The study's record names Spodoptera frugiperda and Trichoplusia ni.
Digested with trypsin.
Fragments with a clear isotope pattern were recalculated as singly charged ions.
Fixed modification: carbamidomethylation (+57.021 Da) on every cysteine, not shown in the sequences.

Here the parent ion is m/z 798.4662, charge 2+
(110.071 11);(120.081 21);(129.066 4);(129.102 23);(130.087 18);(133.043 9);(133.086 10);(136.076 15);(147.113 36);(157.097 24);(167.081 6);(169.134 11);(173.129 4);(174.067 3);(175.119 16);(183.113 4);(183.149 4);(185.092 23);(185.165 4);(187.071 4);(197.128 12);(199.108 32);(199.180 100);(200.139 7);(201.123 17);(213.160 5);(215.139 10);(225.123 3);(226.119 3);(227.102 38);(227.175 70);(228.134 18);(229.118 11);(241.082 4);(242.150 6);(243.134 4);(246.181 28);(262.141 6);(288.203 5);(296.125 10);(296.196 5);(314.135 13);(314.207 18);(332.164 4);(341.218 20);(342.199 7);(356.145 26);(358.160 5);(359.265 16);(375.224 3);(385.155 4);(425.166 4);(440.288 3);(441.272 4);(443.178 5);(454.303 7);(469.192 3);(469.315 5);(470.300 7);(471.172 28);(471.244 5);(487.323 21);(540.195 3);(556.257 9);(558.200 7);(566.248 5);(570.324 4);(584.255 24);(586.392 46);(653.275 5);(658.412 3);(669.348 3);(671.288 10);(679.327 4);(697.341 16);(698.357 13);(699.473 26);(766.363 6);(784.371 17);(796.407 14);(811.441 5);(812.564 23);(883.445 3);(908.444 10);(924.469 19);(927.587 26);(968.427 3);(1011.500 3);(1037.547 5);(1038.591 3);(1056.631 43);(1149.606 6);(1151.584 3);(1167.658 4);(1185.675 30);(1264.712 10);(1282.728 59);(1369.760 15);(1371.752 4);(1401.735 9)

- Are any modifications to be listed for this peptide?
  No.

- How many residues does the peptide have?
  14 amino acid residues.

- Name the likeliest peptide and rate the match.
  LLSPEEDLIVQIVK [0.99]

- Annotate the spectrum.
  y1-H2O = 129.102; y1-NH3 = 130.087; y1 = 147.113; internal-SP-CO = 157.097; internal-SP-H2O = 167.081; internal-LS-CO = 173.129; internal-LS-H2O = 183.113; internal-SP = 185.092; internal-IV-CO = 185.165; internal-PE-CO = 199.108; a2 = 199.180; internal-VQ-CO = 200.139; internal-LS = 201.123; internal-IV = 213.160; internal-PE = 227.102; b2 = 227.175; internal-VQ = 228.134; internal-DL = 229.118; internal-QI = 242.150; y2 = 246.181; internal-SPE-H2O = 296.125; b3-H2O = 296.196; internal-SPE = 314.135; b3 = 314.207; internal-IVQ = 341.218; internal-PEE = 356.145; internal-EDL = 358.160; y3 = 359.265; internal-VQIV = 440.288; internal-DLIV = 441.272; internal-SPEE = 443.178; internal-LIVQ = 454.303; y4-H2O = 469.315; y4-NH3 = 470.300; internal-PEED = 471.172; internal-EDLI = 471.244; y4 = 487.323; internal-PEEDL = 584.255; y5 = 586.392; b6 = 669.348; internal-PEEDLI = 697.341; y6 = 699.473; b7-H2O = 766.363; b7 = 784.371; y7 = 812.564; y8 = 927.587; y9 = 1056.631; y10-H2O = 1167.658; y10 = 1185.675; y11-H2O = 1264.712; y11 = 1282.728; y12 = 1369.760

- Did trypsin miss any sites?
  No missed sites.

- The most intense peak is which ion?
  The peak at m/z 199.180 is assigned to a2, which represents the first 2 residues (LL), charge 1+, minus CO.

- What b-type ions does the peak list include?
  b2, b3, b6 and b7.

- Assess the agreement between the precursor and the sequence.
  The error is -0.2 ppm relative to the theoretical m/z of 798.4664.